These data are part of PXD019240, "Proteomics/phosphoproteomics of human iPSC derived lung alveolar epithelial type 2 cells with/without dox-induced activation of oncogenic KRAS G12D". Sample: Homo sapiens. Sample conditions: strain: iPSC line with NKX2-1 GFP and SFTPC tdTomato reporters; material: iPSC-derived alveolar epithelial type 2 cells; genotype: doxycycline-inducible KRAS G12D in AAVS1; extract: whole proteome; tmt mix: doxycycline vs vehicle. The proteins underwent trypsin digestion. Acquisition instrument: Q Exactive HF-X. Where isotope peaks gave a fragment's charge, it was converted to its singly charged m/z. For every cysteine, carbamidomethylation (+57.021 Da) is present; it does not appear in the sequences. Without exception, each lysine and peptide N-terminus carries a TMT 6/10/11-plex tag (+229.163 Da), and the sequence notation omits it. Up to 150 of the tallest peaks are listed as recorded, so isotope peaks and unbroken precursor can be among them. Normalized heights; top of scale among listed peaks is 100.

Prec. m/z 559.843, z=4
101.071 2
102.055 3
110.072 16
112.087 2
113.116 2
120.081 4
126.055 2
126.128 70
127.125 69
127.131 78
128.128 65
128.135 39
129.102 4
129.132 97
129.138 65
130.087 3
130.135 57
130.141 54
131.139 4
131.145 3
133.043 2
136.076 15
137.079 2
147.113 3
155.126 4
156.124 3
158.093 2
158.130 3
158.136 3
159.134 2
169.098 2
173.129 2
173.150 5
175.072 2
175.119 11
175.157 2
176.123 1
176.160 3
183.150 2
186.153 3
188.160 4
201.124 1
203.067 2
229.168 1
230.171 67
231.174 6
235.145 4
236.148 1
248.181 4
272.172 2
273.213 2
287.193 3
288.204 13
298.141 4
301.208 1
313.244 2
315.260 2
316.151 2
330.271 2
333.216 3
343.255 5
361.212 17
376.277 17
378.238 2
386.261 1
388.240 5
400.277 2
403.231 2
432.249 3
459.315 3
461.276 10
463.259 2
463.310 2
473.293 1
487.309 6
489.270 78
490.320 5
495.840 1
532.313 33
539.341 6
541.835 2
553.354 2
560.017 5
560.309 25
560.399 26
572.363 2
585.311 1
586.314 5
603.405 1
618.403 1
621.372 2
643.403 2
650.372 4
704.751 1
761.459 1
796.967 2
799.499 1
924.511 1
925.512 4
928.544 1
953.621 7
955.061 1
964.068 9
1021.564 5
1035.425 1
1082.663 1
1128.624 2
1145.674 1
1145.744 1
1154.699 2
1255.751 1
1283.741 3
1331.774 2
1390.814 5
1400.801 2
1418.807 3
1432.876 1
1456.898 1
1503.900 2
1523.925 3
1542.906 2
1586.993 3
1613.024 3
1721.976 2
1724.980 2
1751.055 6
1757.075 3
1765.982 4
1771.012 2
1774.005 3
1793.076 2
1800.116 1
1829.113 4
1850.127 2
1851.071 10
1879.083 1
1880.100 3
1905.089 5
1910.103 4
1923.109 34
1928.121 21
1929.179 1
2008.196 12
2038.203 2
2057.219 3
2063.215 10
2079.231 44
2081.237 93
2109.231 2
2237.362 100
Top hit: GTVYFKEGKYK, probability 0.90
Calculated mass: 2235.3439 Da | Bond coverage: 8 of 10 | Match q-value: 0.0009 | Precursor neutral mass: 2235.343 Da
Matched peaks:
mz,ion
102.06,immonium E
120.08,immonium F
126.13,reporter ion
127.13,reporter ion
127.13,reporter ion
128.13,reporter ion
128.14,reporter ion
129.13,reporter ion
129.14,reporter ion
130.14,reporter ion
130.14,reporter ion
131.14,reporter ion
131.15,reporter ion
136.08,immonium Y
137.08,immonium Y M+1
230.17,whole tag
231.17,whole tag M+1
287.19,b1
376.28,y1
388.24,b2
459.32,a3
487.31,b3
539.34,y2
541.84,y5^2
650.37,b4
953.62,y4
1082.66,y5
1154.70,b6
1255.75,a7
1283.74,b7
1586.99,y7